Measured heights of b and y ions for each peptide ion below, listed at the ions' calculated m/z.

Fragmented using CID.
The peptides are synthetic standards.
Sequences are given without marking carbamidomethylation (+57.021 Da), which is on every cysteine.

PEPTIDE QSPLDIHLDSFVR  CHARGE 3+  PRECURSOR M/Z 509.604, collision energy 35
```
493.775 / 100 (y8^2)
656.356 / 28 (y11^2)
551.288 / 21 (y9^2)
437.233 / 5 (y7^2)
607.830 / 4 (y10^2)
541.262 / 3 (b5)
736.399 / 3 (y6)
216.098 / 2 (b2)
623.315 / 2 (y5)
```

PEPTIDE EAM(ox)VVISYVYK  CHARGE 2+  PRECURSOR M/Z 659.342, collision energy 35
```
772.424 / 100 (y6)
871.492 / 54 (y7)
572.308 / 19 (y4)
310.176 / 18 (y2)
970.561 / 16 (y8)
546.259 / 13 (b5)
559.302 / 12 (y9^2)
409.245 / 10 (y3)
348.122 / 6 (b3)
447.191 / 6 (b4)
746.375 / 5 (b7)
594.820 / 4 (y10^2)
1008.507 / 3 (b9)
659.340 / 2 (y5)
1117.596 / 2 (y9)
1171.570 / 1 (b10)
```

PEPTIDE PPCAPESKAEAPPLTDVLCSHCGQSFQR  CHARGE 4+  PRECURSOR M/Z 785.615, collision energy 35
```
1001.467 / 100 (y17^2)
667.980 / 77 (y17^3)
952.941 / 27 (y16^2)
1138.520 / 23 (b11)
830.062 / 21 (y22^3)
652.276 / 19 (b6)
1036.986 / 19 (y18^2)
1137.026 / 14 (y20^2)
739.308 / 13 (b7)
1101.507 / 12 (y19^2)
867.403 / 9 (b8)
831.396 / 8 (b16^2)
460.536 / 7 (y11^3)
569.763 / 7 (b11^2)
882.389 / 7 (y7)
426.181 / 6 (b4)
618.290 / 6 (b12^2)
722.358 / 6 (y6)
1014.800 / 6 (y27^3)
469.724 / 4 (b9^2)
635.630 / 4 (y16^3)
723.358 / 4 (b14^2)
753.358 / 4 (b21^3)
773.882 / 4 (b15^2)
905.427 / 4 (y24^3)
534.245 / 3 (b10^2)
537.278 / 3 (y4)
690.301 / 3 (y11^2)
797.348 / 3 (y13^2)
868.394 / 3 (b24^3)
904.414 / 3 (y15^2)
929.106 / 3 (y25^3)
1019.448 / 3 (y8)
1106.480 / 3 (y9)
510.227 / 2 (y8^2)
633.759 / 2 (y10^2)
665.337 / 2 (y5)
691.660 / 2 (y18^3)
758.353 / 2 (y20^3)
825.708 / 2 (b23^3)
847.872 / 2 (y14^2)
880.930 / 2 (b17^2)
938.440 / 2 (b9)
1266.510 / 2 (y10)
355.143 / 1 (b3)
553.743 / 1 (y9^2)
734.674 / 1 (y19^3)
937.472 / 1 (b18^2)
989.114 / 1 (b27^3)
1067.483 / 1 (b10)
1478.663 / 1 (y12)
```